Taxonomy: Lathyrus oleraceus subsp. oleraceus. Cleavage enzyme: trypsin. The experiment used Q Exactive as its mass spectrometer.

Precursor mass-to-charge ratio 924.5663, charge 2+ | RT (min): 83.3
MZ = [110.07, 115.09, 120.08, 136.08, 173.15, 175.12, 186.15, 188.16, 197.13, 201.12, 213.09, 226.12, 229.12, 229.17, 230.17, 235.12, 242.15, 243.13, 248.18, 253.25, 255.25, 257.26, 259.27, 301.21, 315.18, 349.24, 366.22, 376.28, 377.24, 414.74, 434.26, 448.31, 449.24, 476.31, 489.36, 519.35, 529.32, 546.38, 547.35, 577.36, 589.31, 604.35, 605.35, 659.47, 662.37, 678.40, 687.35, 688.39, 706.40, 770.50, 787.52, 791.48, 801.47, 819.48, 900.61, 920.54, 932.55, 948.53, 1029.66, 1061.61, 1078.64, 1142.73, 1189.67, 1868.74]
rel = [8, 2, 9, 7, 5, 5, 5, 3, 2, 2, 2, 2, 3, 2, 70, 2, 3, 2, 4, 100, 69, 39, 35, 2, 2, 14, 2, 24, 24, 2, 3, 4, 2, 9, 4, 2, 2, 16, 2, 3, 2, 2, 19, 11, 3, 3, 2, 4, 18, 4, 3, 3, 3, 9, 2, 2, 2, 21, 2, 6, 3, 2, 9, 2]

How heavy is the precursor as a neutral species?
It is 1847.118 Da, since (m/z − 1.00728) × 2 gives that value.

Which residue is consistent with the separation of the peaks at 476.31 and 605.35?
The gap equals 129.04 and corresponds to glutamate (E), which has a residue mass of 129.04.

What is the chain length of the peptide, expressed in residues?
12 residues in total.

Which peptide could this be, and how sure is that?
[+229.1629]-FVETIELQIGLK[+229.1629]
Confidence in the match: 0.99

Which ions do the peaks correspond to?
| m/z | ion |
|---|---|
| 120.08 | immonium F |
| 230.17 | cleaved tag |
| 349.24 | a1+ |
| 376.28 | y1+ |
| 377.24 | b1+ |
| 448.31 | a2+ |
| 476.31 | b2+ |
| 489.36 | y2+ |
| 546.38 | y3+ |
| 577.36 | a3+ |
| 605.35 | b3+ |
| 659.47 | y4+ |
| 678.40 | y10-NH3++ |
| 688.39 | b4-H2O+ |
| 706.40 | b4+ |
| 770.50 | y5-NH3+ |
| 787.52 | y5+ |
| 791.48 | a5+ |
| 801.47 | b5-H2O+ |
| 819.48 | b5+ |
| 900.61 | y6+ |
| 948.53 | b6+ |
| 1029.66 | y7+ |
| 1061.61 | b7+ |
| 1142.73 | y8+ |
| 1189.67 | b8+ |

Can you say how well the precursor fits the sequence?
m/z (calc) = 924.5660; error = +0.4 ppm.

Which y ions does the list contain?
y1, y2, y3, y4, y5, y6, y7 and y8.

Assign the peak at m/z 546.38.
m/z: 546.38 | Ion: y3+ | Description: the last 3 residues (GLK), charge 1+

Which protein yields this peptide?
Ribosomal protein (KIW84_057210, A0A9D5AKQ6, Pisum sativum), residues 94 to 105 (not unique: other genes encoding it, 2).